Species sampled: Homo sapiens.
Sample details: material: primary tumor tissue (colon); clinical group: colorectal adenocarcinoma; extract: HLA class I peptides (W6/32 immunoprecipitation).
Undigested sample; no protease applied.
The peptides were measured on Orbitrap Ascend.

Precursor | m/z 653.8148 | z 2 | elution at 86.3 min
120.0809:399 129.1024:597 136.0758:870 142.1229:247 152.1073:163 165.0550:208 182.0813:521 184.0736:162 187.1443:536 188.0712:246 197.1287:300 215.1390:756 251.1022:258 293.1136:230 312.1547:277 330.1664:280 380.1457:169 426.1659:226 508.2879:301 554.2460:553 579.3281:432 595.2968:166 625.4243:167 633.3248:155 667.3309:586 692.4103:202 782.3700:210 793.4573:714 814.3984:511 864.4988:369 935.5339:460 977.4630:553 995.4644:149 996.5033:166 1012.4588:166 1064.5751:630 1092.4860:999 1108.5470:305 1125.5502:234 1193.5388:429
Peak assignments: 182.0813 is y1 | 554.2460 is y4 | 667.3309 is y5 | 814.3984 is y6 | 977.4630 is y7 | 1092.4860 is y8 | 1193.5388 is y9 | 215.1390 is b2 | 330.1664 is b3 | 996.5033 is b8 | 1125.5502 is b9 | 293.1136 is y2-H2O | 197.1287 is b2-H2O | 312.1547 is b3-H2O | 187.1443 is a2 | 380.1457 is int TDY | 426.1659 is int DYF | 120.0809 is immonium F | 136.0758 is immonium Y
Plausible peptides: {"LTDYFLKDEY": "very strong"}
Modifications: none; Calculated mass: 1305.6129 Da; Mass error: +1.7 ppm; Intensity explained: 58%; Protein's organism: Homo sapiens; Neutral mass: 1305.615 Da; Order not shown by the fragments: K7-D8